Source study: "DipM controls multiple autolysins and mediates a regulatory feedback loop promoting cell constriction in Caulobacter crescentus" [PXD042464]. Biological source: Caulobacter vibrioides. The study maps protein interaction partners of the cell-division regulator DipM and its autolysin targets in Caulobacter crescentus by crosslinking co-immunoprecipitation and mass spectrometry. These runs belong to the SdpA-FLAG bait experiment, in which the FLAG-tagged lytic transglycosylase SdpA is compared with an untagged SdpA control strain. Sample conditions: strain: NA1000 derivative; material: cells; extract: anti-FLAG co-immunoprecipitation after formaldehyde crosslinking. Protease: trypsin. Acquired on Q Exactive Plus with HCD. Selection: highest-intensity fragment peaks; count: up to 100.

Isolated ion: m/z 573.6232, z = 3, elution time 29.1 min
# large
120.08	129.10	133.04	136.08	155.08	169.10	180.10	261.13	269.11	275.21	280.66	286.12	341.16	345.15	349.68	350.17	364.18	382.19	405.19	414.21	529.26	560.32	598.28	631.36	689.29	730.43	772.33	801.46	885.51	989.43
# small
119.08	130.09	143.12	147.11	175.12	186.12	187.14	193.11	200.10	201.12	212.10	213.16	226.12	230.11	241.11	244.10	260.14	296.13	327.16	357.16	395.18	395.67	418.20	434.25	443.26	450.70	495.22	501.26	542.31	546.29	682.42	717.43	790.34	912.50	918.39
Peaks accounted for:
imm F 120.08
y1-H2O 129.10
y1-NH3 130.09
imm C(cam) 133.04
y1 147.11
internal-PG 155.08
internal-AP 169.10
internal-QA 200.10
internal-TQ-H2O 212.10
internal-APG 226.12
internal-TQ 230.11
a2 241.11
internal-MK 260.14
b2 269.11
y2 275.21
y5++ 280.66
internal-PGM 286.12
b5++ 345.15
internal-APGM 357.16
b3-H2O 364.18
b3 382.19
b6++ 395.67
internal-PGMK 414.21
b7-H2O++ 450.70
b8++ 495.22
a4 501.26
b4 529.26
y5 560.32
y6 631.36
b5 689.29
y7 730.43
b6-H2O 772.33
b6 790.34
y8 801.46
y9-NH3 912.50
b7 918.39
b8 989.43
Leading candidate: HMLFC[+57.0215]TQAVAPGMKK
ID confidence: 0.99
PTMs: carbamidomethylation on C5
Molecular formula: C75H123N21O19S3
Theoretical neutral mass: 1717.8466 Da
Error: +0.7 ppm
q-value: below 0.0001
Source protein: D-xylose 1-dehydrogenase (xylB, B8H1Z0)
Residues: 118-132
Protein's organism: Caulobacter vibrioides
Observed mass: 1717.848 Da